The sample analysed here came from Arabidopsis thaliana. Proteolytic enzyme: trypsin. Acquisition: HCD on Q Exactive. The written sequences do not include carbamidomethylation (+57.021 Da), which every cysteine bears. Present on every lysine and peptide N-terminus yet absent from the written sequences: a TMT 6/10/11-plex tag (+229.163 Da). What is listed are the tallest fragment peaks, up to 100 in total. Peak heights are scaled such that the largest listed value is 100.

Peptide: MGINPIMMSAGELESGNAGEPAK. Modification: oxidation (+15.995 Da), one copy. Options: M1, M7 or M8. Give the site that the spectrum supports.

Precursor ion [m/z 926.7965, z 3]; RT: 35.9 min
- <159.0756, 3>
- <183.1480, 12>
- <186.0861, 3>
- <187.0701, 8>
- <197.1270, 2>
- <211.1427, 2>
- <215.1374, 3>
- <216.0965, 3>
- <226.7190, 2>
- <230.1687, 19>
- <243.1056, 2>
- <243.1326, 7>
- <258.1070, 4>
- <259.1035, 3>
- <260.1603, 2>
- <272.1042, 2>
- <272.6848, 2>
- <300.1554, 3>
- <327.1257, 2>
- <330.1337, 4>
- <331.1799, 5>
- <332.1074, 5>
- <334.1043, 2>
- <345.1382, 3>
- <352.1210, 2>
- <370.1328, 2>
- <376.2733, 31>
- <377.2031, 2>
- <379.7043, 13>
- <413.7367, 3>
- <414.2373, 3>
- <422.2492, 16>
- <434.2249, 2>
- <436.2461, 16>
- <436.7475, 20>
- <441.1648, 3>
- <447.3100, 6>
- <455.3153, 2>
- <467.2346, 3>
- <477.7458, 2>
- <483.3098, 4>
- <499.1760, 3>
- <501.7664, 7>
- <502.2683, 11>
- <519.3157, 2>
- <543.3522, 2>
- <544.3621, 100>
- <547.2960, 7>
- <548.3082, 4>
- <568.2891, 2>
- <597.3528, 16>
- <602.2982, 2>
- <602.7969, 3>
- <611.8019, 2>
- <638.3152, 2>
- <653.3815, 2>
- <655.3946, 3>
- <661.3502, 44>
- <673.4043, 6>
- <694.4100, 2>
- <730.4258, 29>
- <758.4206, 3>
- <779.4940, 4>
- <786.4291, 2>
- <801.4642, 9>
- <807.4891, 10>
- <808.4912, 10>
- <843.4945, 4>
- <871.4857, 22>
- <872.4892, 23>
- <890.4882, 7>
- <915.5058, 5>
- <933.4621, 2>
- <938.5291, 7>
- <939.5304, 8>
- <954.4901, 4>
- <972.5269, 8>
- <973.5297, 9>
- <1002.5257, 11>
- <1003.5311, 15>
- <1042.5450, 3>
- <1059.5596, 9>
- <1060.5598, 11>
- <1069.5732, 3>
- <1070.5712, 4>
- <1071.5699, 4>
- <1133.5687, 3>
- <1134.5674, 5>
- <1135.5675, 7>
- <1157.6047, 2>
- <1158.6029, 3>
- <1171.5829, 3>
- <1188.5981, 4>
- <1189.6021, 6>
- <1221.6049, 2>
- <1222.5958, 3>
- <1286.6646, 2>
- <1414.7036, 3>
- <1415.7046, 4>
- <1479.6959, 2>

Position of the modification: M1. Written out: M(+15.99)GINPIMMSAGELESGNAGEPAK. M1 accounts for b2 at 434.2249, b4 at 661.3502 and b6 at 871.4857, which M7 cannot do. Ion evidence (b4 at 661.3502, b6 at 871.4857 and b7 at 1002.5257) fits M1, not M8.

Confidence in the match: firm
Labelled peaks:
internal SA: 159.0756
internal PI-CO: 183.1480
internal NA: 186.0861
internal GE: 187.0701
internal PI: 211.1427
internal EL-CO: 215.1374
internal SAG: 216.0965
intact tag: 230.1687
internal GNA: 243.1056
internal EL: 243.1326
internal AGE: 258.1070
internal SGN: 259.1035
y3 2+: 272.6848
internal GEL: 300.1554
internal SGNA: 330.1337
internal SAGE: 345.1382
y1: 376.2733
b1: 377.2031
b2: 434.2249
y2: 447.3100
b3-CH4SO: 483.3098
a3: 519.3157
y3: 544.3621
b4-CH4SO: 597.3528
y4-H2O: 655.3946
b4: 661.3502
y4: 673.4043
b5-CH4SO: 694.4100
y5: 730.4258
y6: 801.4642
b6-CH4SO: 807.4891
b6-CH4SO 13C: 808.4912
a6: 843.4945
b6: 871.4857
b6 13C: 872.4892
y7: 915.5058
b7-CH4SO: 938.5291
b7-CH4SO 13C: 939.5304
y8: 972.5269
y8 13C: 973.5297
b7: 1002.5257
y9: 1059.5596
y9 13C: 1060.5598
b8-CH4SO: 1069.5732
b8: 1133.5687
y10-NH3: 1171.5829
y10: 1188.5981
y10 13C: 1189.6021